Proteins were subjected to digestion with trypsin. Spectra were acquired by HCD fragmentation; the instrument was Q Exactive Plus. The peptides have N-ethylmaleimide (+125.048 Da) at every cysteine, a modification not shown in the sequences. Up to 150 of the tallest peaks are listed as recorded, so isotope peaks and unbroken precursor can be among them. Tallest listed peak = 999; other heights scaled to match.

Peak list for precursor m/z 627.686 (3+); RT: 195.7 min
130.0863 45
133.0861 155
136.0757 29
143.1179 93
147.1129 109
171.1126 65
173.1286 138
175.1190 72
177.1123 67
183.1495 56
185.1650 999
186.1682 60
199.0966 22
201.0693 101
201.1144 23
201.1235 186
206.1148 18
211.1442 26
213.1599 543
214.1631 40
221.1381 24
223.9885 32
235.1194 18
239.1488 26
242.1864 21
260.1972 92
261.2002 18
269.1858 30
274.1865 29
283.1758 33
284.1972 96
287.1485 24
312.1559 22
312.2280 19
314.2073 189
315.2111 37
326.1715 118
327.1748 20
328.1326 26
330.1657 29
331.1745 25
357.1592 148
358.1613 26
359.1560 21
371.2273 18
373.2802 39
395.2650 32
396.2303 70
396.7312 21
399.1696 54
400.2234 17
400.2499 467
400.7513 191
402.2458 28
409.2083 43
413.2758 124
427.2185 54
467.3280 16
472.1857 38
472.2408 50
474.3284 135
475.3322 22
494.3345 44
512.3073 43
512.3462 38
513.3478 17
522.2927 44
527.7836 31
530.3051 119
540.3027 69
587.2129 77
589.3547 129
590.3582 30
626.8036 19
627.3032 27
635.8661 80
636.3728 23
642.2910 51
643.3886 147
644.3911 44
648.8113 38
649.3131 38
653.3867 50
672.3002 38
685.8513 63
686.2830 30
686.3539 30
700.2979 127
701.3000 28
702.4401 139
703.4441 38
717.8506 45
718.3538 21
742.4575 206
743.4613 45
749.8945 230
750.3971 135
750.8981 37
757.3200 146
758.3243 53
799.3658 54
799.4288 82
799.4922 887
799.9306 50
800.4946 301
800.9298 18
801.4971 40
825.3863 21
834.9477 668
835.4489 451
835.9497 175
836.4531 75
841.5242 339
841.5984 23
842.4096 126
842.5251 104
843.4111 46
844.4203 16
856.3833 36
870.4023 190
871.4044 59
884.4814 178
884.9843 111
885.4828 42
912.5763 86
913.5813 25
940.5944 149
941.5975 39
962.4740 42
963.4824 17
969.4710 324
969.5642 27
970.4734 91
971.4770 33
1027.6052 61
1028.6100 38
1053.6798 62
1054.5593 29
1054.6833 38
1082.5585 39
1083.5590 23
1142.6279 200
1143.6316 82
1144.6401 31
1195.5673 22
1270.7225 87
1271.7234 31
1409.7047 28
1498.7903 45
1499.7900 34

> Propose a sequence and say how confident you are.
{"IVAVCKDDIPLDTLLK": 0.99}

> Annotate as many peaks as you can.
147.1129 y1 +K | 260.1972 y2 +L | 373.2802 y3 +L | 474.3284 y4 +T | 589.3547 y5 +D | 702.4401 y6 +L | 799.4922 y7 +P | 400.2499 y7++ | 912.5763 y8 +I | 1027.6052 y9 +D | 1142.6279 y10 +D | 1270.7225 y11 +K | 635.8661 y11++ | 1498.7903 y12 +C | 749.8945 y12++ | 799.4288 y13++ +V | 834.9477 y14++ +A | 884.4814 y15++ +V | 213.1599 b2 +IV | 284.1972 b3 +A | 969.4710 b8 | 1082.5585 b9 +I | 130.0863 y1-NH3 | 242.1864 y2-H2O | 185.1650 a2 | 1054.5593 a9 | 143.1179 int VA-CO | 171.1126 int VA | 183.1495 int IP-CO | 211.1442 int IP | 312.1559 int LDT-H2O | 326.1715 int DIP | 328.1326 int VC | 330.1657 int LDT | 357.1592 int CK | 359.1560 int KDD | 399.1696 int AVC | 427.2185 int PLDT | 472.1857 int CKD | 472.2408 int KDDI | 540.3027 int PLDTL | 587.2129 int CKDD | 653.3867 int PLDTLL | 186.1682 a2 isotope | 214.1631 b2 isotope | 261.2002 y2 isotope | 327.1748 int DIP isotope | 358.1613 int CK isotope | 400.7513 y7++ isotope | 475.3322 y4 isotope | 590.3582 y5 isotope | 636.3728 y11++ isotope | 703.4441 y6 isotope | 750.3971 y12++ isotope | 750.8981 y12++ 2nd isotope | 799.9306 y13++ isotope | 800.4946 y7 isotope | 801.4971 y7 2nd isotope | 835.4489 y14++ isotope | 835.9497 y14++ 2nd isotope | 836.4531 y14++ 3rd isotope | 884.9843 y15++ isotope | 885.4828 y15++ 2nd isotope | 913.5813 y8 isotope | 970.4734 b8 isotope | 971.4770 b8 2nd isotope | 1028.6100 y9 isotope | 1083.5590 b9 isotope | 1143.6316 y10 isotope | 1144.6401 y10 2nd isotope | 1271.7234 y11 isotope | 1499.7900 y12 isotope

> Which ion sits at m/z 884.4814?
At m/z 884.4814: y15++, corresponding to the last 15 residues (VAVCKDDIPLDTLLK), charge 2+.

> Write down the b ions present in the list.
b2, b3, b8 and b9.